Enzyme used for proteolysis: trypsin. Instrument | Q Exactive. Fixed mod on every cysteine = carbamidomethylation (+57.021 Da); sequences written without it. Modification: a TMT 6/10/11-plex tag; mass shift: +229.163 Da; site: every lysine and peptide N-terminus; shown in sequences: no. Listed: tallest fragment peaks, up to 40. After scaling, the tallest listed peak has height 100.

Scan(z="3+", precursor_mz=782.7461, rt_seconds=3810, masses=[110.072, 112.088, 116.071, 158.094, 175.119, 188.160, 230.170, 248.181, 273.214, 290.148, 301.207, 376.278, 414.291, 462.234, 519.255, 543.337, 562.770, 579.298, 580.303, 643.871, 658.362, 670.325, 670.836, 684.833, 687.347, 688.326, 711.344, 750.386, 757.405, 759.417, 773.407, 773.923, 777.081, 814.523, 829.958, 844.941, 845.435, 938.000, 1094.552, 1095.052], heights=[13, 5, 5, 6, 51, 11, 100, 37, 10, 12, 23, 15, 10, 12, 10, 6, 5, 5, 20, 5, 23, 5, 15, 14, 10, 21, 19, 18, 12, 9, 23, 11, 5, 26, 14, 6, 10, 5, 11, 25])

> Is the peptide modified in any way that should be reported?
Yes, the peptide carries deamidation on N16.

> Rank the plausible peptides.
#1 AIEDEGSEQKIPEATN(deam)R, probability 0.99

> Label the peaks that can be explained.
imm R-NH3 at 112.088, y_1-NH3 at 158.094, y_1 at 175.119, tag ion at 230.170, a_1 at 273.214, y_2 at 290.148, b_1 at 301.207, b_2 at 414.291, y_4 at 462.234, b_3 at 543.337, y_9++ at 643.871, b_4 at 658.362, y_6-H2O at 670.325, y_6 at 688.326, b_10++ at 773.407, parent-NH3+++ at 777.081, b_11++ at 829.958, y_13++ at 844.941, y_13++ isotope at 845.435